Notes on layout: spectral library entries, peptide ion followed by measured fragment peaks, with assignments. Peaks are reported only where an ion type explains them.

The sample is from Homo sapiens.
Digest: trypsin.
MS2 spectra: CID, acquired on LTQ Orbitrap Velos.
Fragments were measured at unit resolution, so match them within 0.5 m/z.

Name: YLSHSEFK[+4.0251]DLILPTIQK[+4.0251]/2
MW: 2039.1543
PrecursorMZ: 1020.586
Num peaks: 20
588.20 144 b5
590.34 633 y5
591.29 181 y5+i
703.39 167 y6
864.33 289 b7
865.41 130 b7+i
929.55 204 y8
1093.46 201 b9-H2O
1176.76 200 y10
1207.51 131 b10-NH3
1224.64 221 b10
1225.78 131 b10+i
1337.61 357 b11
1338.67 371 b11+i
1432.69 209 b12-H2O
1433.84 100 b12-H2O+i
1450.69 999 b12
1451.73 531 b12+i
1761.98 205 b15
1762.97 143 b15+i
Match probability: 99%

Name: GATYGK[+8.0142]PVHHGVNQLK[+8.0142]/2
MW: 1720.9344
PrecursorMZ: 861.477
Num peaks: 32
432.19 85 b5-H2O
493.12 39 y4-NH3
510.26 72 y4
609.26 48 y5
636.93 45 y11²⁺
649.32 64 y6-NH3
665.44 99 y12²⁺
666.32 220 y6
667.35 78 y6+i
728.01 224 b14²⁺
747.06 110 y13²⁺
782.36 65 b8
784.57 341 b15²⁺
797.50 57 y14²⁺
803.40 254 y7
804.39 132 y7+i
919.38 174 b9
920.45 104 b9+i
940.47 205 y8
941.45 94 y8+i
1056.42 178 b10
1057.43 104 b10+i
1118.57 121 y10-H2O
1119.63 198 y10-NH3
1120.59 89 y10-NH3+i
1136.55 999 y10
1137.55 572 y10+i
1212.52 84 b12
1213.61 74 b12+i
1326.63 72 b13
1329.61 69 y12
1330.73 43 y12+i
Match probability: 99%

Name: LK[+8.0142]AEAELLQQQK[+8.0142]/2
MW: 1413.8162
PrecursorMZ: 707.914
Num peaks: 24
411.21 96 y3
438.77 205 b8²⁺ or y7-H2O²⁺
521.26 239 b5
522.20 387 y4-NH3
539.26 223 y4
650.30 206 b6
651.51 549 y11²⁺
652.35 430 y5
763.35 187 b7
764.31 116 b7+i
765.51 432 y6
766.54 158 y6+i
876.44 337 b8
894.60 529 y7
895.46 209 y7+i
965.48 513 y8
966.54 313 y8+i
1004.59 247 b9
1094.51 352 y9
1095.47 308 y9+i
1148.52 156 y10-NH3
1149.56 115 y10-NH3+i
1165.54 999 y10
1166.55 759 y10+i
Match probability: 99%